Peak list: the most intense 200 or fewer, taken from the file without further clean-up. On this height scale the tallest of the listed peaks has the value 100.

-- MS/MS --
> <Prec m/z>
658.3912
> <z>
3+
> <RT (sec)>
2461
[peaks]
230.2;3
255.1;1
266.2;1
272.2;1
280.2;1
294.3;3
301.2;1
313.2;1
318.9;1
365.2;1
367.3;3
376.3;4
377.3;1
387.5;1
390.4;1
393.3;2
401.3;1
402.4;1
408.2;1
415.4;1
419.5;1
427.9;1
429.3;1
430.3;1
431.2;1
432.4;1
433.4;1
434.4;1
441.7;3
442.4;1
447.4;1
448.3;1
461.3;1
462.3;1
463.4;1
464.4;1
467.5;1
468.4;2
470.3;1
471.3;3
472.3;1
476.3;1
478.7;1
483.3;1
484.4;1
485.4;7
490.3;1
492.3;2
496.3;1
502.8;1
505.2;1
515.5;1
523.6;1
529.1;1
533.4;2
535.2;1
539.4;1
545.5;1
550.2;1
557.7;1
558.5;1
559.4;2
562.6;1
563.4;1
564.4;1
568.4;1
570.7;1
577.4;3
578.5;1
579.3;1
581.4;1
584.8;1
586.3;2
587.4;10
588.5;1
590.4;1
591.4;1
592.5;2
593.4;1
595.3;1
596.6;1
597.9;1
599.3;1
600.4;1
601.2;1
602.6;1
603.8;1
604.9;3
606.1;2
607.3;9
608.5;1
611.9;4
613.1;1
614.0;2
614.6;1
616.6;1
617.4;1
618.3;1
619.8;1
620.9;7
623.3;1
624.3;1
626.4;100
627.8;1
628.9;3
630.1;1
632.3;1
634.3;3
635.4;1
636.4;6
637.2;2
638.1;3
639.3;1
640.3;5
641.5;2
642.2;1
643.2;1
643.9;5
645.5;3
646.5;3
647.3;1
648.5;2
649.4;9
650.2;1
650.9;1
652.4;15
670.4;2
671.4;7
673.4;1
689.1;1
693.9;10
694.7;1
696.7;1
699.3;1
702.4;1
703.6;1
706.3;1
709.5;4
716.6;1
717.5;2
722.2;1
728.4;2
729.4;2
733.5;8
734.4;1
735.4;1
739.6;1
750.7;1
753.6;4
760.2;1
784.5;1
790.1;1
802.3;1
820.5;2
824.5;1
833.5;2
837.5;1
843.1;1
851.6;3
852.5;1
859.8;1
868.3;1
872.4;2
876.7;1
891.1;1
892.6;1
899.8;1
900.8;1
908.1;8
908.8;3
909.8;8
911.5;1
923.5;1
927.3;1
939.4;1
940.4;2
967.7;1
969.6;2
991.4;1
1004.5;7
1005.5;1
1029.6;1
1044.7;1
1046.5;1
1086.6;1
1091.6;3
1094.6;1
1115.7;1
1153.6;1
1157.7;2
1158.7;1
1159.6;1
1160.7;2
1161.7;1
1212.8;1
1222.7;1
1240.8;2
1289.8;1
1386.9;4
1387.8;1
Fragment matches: y6 (636.4); y7 (733.5); y7²⁺ (367.3); y10 (1004.5); y11 (1091.6); y13²⁺ (645.5); y14 (1386.9); y14²⁺ (693.9); b1 (587.4); b1²⁺ (294.3); b5²⁺ (485.4); b7²⁺ (577.4); b8²⁺ (620.9); b13²⁺ (851.6); b8-H2O²⁺ (611.9); a1 (559.4); precursor-H2O³⁺ (652.4); b1 13C (588.5); y6 13C (637.2); y7 13C (734.4); y10 13C (1005.5); y14 13C (1387.8)
Putative peptide: [+229.1629]-K[+229.1629]PPTSPSSPPAPVPR
Confidence in the match: 99%
Alternatives: none close
Modifications: a TMT 6/10/11-plex tag on the N-terminus and a TMT 6/10/11-plex tag on K1
Precursor error: +0.3 ppm
Source protein: Nephrocystin-4 (NPHP4, O75161)
Neutral mass: 1972.152 Da
Order not fixed by the main ion series: P3-T4, P6-S7, P10-V13, P14-R15

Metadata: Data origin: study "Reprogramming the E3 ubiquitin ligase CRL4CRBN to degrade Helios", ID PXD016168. Species: Homo sapiens. Conditions of this sample: run type: fraction series; strain: Jurkat; material: cells; health: T-cell acute lymphoblastic leukemia cell line; time: 4 hours; tmt channels: vehicle (DMSO) x3, ALV1 1 µM, ALV2 1 µM; fraction: 17. Digestion: trypsin. The fragmentation method was CID, and the measurements were made on Orbitrap Fusion Lumos. Expect fragment mass errors of up to 0.5 m/z.